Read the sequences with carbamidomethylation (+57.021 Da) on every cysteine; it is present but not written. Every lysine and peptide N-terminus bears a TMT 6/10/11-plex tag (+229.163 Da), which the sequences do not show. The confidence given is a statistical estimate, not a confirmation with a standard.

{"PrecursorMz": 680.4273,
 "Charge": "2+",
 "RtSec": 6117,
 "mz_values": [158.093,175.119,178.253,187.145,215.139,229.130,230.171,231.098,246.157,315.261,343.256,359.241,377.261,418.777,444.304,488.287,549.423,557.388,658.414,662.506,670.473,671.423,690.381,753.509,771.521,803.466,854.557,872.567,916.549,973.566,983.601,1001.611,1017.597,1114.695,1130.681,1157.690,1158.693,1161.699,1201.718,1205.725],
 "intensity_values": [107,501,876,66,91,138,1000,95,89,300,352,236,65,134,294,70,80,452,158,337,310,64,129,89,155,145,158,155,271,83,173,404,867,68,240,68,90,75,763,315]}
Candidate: ITLLTTEIAR (almost certain, 99%)
Modifications: only the fixed ones
Formula: C58[13C]4H111N14[15N]O18
Calculated monoisotopic mass: 1358.8336 Da
Share of listed intensity explained: 67%
Cleavages seen: 9 of 9
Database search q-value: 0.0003
Protein's organism: Desulfitobacterium hafniense
Neutral mass: 1358.840 Da
Order not fixed by the main ion series: none
Ions assigned:
- y(1)-17, 158.093
- y(1), 175.119
- int(TL-28), 187.145
- int(TL), 215.139
- y(2)-17, 229.130
- whole tag, 230.171
- int(TE), 231.098
- y(2), 246.157
- a(1), 315.261
- b(1), 343.256
- y(3), 359.241
- b(2), 444.304
- y(4), 488.287
- b(3), 557.388
- b(4), 670.473
- parent-18^2, 671.423
- y(6), 690.381
- b(5)-18, 753.509
- b(5), 771.521
- y(7), 803.466
- b(6)-18, 854.557
- b(6), 872.567
- y(8), 916.549
- b(7)-18, 983.601
- b(7), 1001.611
- y(9), 1017.597
- b(8), 1114.695

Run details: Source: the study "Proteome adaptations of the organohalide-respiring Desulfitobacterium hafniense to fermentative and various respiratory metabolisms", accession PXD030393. The sample analysed here came from Desulfitobacterium hafniense DCB-2. Recorded for this sample: strain: DCB-2; material: cells; extract: OFF-Gel peptide fraction; fraction: 03. Digestion: trypsin. Note that the data were acquired on Orbitrap Fusion Lumos with HCD fragmentation.